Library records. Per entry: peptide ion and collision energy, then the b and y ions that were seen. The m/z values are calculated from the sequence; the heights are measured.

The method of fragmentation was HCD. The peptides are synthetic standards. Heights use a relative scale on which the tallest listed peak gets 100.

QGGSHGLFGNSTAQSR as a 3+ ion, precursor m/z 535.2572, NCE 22
(967.459, 19) y9
(841.395, 11) b9
(820.391, 39) y8
(784.374, 8) b8
(763.369, 17) y7
(738.353, 19) y15++
(709.842, 5) y14++
(649.326, 47) y6
(637.305, 10) b7
(607.781, 3) b13++
(562.294, 68) y5
(521.739, 26) b11++
(484.233, 19) y9++
(478.223, 25) b10++
(461.247, 100) y4
(421.201, 4) b9++
(392.690, 13) b8++
(390.210, 36) y3
(382.188, 10) y7++
(325.167, 20) y6++
(319.156, 11) b7++
(281.651, 9) y5++
(262.151, 16) y2
(231.127, 4) y4++
(175.119, 3) y1

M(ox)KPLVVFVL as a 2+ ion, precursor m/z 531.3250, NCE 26
(930.548, 19) b8
(831.480, 100) b7
(684.411, 47) b6
(585.343, 10) b5
(465.778, 6) b8++
(416.243, 23) b7++
(342.709, 7) b6++
(276.138, 5) b2
(231.170, 31) y2
(132.102, 18) y1

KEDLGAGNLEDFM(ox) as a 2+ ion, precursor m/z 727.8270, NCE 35
(1289.601, 2) b12
(1142.532, 11) b11
(1027.505, 5) b10
(969.398, 1) y9
(898.463, 6) b9
(841.340, 1) y7
(785.379, 11) b8
(671.336, 4) b7
(670.275, 1) y5
(614.314, 10) b6
(557.191, 2) y4
(543.277, 4) b5
(514.256, 1) b10++
(486.256, 5) b4
(449.735, 1) b9++
(428.149, 6) y3
(393.193, 1) b8++
(373.172, 6) b3
(313.122, 44) y2
(258.145, 4) b2
(166.053, 100) y1

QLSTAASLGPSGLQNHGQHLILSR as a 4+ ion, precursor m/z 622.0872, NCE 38
(1302.703, 11) y11
(1174.644, 27) y10
(1060.601, 31) y9
(1028.556, 5) y20++
(957.519, 6) y18++
(923.542, 76) y8
(914.003, 12) y17++
(866.521, 13) y7
(857.461, 100) y16++
(829.441, 70) b9
(828.950, 66) y15++
(786.428, 6) y23+++
(780.424, 94) y14++
(772.420, 22) b8
(738.462, 38) y6
(736.908, 64) y13++
(708.397, 16) y12++
(659.336, 17) b7
(651.855, 19) y11++
(601.403, 40) y5
(587.826, 24) y10++
(572.304, 29) b6
(571.976, 25) y16+++
(552.969, 42) y15+++
(530.804, 31) y9++
(520.618, 6) y14+++
(501.267, 9) b5
(488.319, 64) y4
(462.275, 5) y8++
(375.235, 52) y3
(369.735, 10) y6++
(329.182, 15) b3
(262.151, 32) y2
(242.150, 28) b2
(175.119, 35) y1

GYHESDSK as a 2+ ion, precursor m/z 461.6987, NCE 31
(702.305, 24) y6
(689.253, 40) b6
(574.226, 4) b5
(565.246, 26) y5
(487.194, 10) b4
(436.204, 12) y4
(433.188, 6) y7++
(358.151, 28) b3
(351.656, 67) y6++
(349.172, 6) y3
(234.145, 100) y2
(147.113, 22) y1

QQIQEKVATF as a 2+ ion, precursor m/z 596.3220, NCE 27
(1063.578, 2) y9
(1026.558, 3) b9
(935.520, 37) y8
(925.510, 12) b8
(854.473, 7) b7
(822.436, 40) y7
(755.405, 3) b6
(694.377, 37) y6
(627.310, 6) b5
(565.334, 30) y5
(532.293, 2) y9++
(513.783, 14) b9++
(498.267, 3) b4
(468.263, 15) y8++
(463.259, 4) b8++
(437.239, 3) y4
(427.740, 2) b7++
(411.721, 7) y7++
(378.206, 1) b6++
(370.208, 20) b3
(338.171, 11) y3
(267.134, 100) y2
(257.124, 46) b2
(166.086, 68) y1

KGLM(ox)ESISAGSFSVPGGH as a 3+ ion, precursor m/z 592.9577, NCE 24
(1507.746, 3) b15
(1077.525, 10) b11
(990.492, 10) b10
(933.471, 9) b9
(862.434, 10) b8
(844.395, 17) y9
(787.373, 10) y8
(775.402, 16) b7
(700.341, 20) y7
(662.318, 4) b6
(656.316, 5) b13++
(553.273, 43) y6
(539.266, 12) b11++
(501.736, 4) y11++
(495.750, 9) b10++
(467.239, 9) b9++
(466.241, 19) y5
(431.721, 8) b8++
(394.190, 15) y8++
(367.172, 100) y4
(350.674, 5) y7++
(270.120, 4) y3
(213.098, 3) y2
(156.077, 68) y1